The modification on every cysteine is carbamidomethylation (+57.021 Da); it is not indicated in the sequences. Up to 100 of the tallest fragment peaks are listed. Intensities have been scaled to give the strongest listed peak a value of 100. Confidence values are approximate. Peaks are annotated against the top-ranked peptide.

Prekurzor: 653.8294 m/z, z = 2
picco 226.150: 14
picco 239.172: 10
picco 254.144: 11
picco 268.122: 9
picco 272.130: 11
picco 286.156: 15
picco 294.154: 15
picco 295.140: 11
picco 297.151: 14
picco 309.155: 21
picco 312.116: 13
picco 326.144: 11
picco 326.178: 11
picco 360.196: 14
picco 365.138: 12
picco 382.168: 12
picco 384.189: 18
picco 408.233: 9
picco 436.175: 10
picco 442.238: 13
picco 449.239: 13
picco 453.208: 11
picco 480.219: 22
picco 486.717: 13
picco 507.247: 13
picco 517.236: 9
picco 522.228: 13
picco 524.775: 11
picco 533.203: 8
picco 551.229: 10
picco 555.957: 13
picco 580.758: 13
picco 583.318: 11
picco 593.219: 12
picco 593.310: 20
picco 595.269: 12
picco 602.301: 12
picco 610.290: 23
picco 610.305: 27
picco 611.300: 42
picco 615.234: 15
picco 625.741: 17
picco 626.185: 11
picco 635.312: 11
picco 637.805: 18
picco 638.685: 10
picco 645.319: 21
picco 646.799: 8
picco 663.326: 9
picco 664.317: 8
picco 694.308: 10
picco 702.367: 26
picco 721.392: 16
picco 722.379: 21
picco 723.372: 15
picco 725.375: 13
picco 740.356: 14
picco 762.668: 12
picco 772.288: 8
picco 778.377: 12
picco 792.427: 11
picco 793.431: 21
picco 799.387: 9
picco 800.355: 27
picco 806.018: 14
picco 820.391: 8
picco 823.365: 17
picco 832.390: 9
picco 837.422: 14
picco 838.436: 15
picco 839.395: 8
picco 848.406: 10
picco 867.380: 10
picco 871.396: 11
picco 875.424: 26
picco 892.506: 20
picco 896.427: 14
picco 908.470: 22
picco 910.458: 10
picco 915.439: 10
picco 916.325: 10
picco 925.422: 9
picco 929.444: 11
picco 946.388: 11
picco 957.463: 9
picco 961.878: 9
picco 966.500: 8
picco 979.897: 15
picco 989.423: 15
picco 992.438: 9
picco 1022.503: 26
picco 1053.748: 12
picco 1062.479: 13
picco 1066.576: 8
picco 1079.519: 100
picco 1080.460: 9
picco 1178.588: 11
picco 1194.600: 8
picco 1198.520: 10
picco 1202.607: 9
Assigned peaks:
272.13  y2-NH3
360.20  y3
382.17  b4-NH3
453.21  b5-NH3
610.29  y5
645.32  precursor-NH3²⁺
723.37  y6
820.39  y7-NH3
837.42  y7
908.47  y8
929.44  b9-H2O
1022.50  y9
1062.48  y10-NH3
1079.52  y10
Peptide matches:
1. NLGNANIYSANR [very high, 99%]
Precursor mass error: +1.3 ppm | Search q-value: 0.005 | Neutral mass: 1305.644 Da

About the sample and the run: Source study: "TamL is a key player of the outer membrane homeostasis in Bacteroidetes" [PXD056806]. Sampled organism(s): Flavobacterium johnsoniae. The peptides come from proteins digested with trypsin. Which instrument? timsTOF Pro.